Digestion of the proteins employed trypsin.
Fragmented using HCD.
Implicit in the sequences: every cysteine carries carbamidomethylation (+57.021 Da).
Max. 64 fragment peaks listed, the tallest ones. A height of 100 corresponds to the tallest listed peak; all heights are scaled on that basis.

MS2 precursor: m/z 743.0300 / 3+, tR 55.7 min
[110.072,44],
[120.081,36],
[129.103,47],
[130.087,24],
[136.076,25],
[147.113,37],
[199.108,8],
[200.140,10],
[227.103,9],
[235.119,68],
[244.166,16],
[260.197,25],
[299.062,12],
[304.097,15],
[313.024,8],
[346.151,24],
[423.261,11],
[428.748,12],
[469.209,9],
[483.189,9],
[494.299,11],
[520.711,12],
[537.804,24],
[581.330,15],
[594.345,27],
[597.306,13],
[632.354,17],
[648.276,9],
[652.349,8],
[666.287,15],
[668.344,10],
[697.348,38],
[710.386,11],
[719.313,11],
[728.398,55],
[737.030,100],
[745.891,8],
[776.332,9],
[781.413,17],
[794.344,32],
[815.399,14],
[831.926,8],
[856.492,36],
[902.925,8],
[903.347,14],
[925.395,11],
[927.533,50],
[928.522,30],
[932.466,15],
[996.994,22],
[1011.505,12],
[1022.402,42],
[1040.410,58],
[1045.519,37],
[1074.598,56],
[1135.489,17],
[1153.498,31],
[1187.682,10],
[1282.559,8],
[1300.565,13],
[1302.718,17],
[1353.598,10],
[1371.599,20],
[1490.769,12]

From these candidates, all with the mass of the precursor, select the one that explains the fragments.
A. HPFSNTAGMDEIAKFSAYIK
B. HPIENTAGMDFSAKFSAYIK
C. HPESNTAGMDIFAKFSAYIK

C (HPESNTAGMDIFAKFSAYIK). Matched b and y fragment ions: 15 for A, 15 for B and 31 for C.

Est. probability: 90%
Marked peaks: [(147.113, "y1"), (260.197, "y2"), (423.261, "y3"), (494.299, "y4"), (581.330, "y5"), (728.398, "y6"), (856.492, "y7"), (428.748, "y7++"), (927.533, "y8"), (1074.598, "y9"), (537.804, "y9++"), (1187.682, "y10"), (594.345, "y10++"), (1302.718, "y11"), (1490.769, "y13"), (745.891, "y13++"), (781.413, "y14++"), (831.926, "y15++"), (932.466, "y17++"), (996.994, "y18++"), (1045.519, "y19++"), (697.348, "y19+++"), (235.119, "b2"), (666.287, "b6"), (794.344, "b8"), (925.395, "b9"), (1040.410, "b10"), (520.711, "b10++"), (1153.498, "b11"), (1300.565, "b12"), (1371.599, "b13"), (902.925, "b17++"), (129.103, "y1-H2O"), (130.087, "y1-NH3"), (710.386, "y6-H2O"), (346.151, "b3-H2O"), (648.276, "b6-H2O"), (719.313, "b7-H2O"), (776.332, "b8-H2O"), (1022.402, "b10-H2O"), (1135.489, "b11-H2O"), (1282.559, "b12-H2O"), (1353.598, "b13-H2O"), (737.030, "parent-H2O+++"), (199.108, "internal PE-CO"), (200.140, "internal AK"), (227.103, "internal PE"), (304.097, "internal GMD"), (469.209, "internal FSAY"), (110.072, "Imm-H"), (120.081, "Imm-F"), (136.076, "Imm-Y")]